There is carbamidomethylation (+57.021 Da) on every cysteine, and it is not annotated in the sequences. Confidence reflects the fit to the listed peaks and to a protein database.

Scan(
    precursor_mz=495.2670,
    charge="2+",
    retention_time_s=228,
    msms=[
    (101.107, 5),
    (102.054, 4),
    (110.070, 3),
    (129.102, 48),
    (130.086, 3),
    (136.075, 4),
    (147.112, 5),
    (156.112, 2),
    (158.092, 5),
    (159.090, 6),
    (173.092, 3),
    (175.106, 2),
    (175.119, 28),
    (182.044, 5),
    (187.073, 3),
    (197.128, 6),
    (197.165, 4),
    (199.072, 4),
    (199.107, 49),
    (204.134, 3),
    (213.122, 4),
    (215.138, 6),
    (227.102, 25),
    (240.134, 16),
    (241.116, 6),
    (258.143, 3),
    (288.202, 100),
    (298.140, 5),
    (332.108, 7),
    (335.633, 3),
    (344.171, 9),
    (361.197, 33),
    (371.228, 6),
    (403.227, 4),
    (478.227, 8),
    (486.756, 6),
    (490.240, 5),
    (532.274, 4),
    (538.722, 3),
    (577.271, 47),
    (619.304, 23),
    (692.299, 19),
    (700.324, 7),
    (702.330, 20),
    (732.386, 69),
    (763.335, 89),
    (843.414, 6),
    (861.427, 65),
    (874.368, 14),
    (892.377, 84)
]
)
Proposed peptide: KELSEDIR
Confidence: 99%
Mods: none | Chemical formula: C41H72N12O16 | Calculated mass: 988.5189 Da | Error: +0.5 ppm | Intensity explained: 43% | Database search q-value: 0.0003 | Neutral mass: 988.519 Da
Fragment annotation: {"a1": 101.107, "imm E": 102.054, "y1-17": 158.092, "y1": 175.119, "b2-18": 240.134, "b2-17": 241.116, "b2": 258.143, "y2": 288.202, "int SED": 332.108, "b3": 371.228, "y3": 403.227, "precursor-17^2+": 486.756, "y4": 532.274, "y5": 619.304, "b6": 702.330, "y6": 732.386, "y7-18": 843.414, "y7": 861.427}

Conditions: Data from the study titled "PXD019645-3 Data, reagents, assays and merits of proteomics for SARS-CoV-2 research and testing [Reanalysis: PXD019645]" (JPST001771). Conditions of this sample: material: cells. Proteins were proteolysed with trypsin. MS used: Orbitrap Fusion Lumos.